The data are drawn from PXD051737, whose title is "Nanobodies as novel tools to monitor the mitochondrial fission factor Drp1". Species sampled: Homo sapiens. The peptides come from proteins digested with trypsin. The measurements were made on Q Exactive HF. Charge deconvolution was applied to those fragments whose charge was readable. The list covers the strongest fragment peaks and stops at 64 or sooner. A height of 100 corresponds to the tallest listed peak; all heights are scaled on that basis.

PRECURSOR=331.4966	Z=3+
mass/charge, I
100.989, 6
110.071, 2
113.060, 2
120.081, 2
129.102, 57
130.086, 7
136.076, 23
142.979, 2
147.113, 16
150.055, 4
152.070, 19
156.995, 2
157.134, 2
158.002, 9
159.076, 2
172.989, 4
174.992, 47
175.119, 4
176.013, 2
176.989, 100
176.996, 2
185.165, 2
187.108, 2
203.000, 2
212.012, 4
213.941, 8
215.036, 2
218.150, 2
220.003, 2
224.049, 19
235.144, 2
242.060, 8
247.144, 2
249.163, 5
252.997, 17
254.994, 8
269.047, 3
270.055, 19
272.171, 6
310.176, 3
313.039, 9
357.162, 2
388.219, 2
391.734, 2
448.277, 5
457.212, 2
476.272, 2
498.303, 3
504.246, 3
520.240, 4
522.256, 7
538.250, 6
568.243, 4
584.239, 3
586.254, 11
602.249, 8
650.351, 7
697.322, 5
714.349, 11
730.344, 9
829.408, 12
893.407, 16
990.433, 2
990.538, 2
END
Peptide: VYKEM(diox)YK
Posterior probability: 0.75
Competing matches: nothing close
Neutral mass: 991.468 Da
Peak assignments: y1-H2O (129.102), y1-NH3 (130.086), immonium Y (136.076), y1 (147.113), a2 (235.144), y2 (310.176), y5-NH3++ (357.162), y4-H2O (584.239), y4 (602.249), y5 (730.344), y6 (893.407)